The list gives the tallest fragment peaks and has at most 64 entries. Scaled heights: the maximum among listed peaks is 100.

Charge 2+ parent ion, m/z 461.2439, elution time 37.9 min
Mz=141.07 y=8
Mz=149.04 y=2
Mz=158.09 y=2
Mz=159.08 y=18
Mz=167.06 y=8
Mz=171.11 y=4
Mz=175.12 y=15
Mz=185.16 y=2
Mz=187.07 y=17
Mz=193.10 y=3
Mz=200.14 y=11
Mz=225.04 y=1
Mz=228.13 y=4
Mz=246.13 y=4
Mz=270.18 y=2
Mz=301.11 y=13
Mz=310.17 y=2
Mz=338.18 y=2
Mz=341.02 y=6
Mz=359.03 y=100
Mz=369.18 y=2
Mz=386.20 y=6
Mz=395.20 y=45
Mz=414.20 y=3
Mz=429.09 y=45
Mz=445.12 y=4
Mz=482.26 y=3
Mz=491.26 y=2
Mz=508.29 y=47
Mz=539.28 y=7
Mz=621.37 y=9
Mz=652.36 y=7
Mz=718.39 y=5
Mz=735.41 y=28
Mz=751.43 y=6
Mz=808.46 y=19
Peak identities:
* 175.12 = y1
* 338.18 = y2
* 395.20 = y3
* 508.29 = y4
* 621.37 = y5
* 735.41 = y6
* 187.07 = b2
* 301.11 = b3
* 414.20 = b4
* 158.09 = y1-NH3
* 491.26 = y4-NH3
* 246.13 = y4-NH3^2
* 718.39 = y6-NH3
* 159.08 = a2
* 386.20 = a4
* 171.11 = int LG
* 200.14 = int NL-CO
* 228.13 = int NL
Ranked matches:
1. GQ(deam)NLLGYR	0.98
Molecular formula: C40H64N12O13; Mass error: +1.8 ppm; Explained intensity: 51%; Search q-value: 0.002

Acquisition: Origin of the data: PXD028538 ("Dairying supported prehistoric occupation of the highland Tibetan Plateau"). Calculus demineralized in EDTA, SP3 protocol (GuHCl, TCEP, CAA, magnetic beads), trypsin digestion, C18 StageTip desalting; nanoACQUITY C18 HSS T3 nanoLC, Q Exactive DDA top-12 HCD, positive mode. The sample: extract: SP3 protein extraction, tryptic peptides. Proteolytic enzyme: trypsin. Measurements were performed with Q Exactive as the instrument.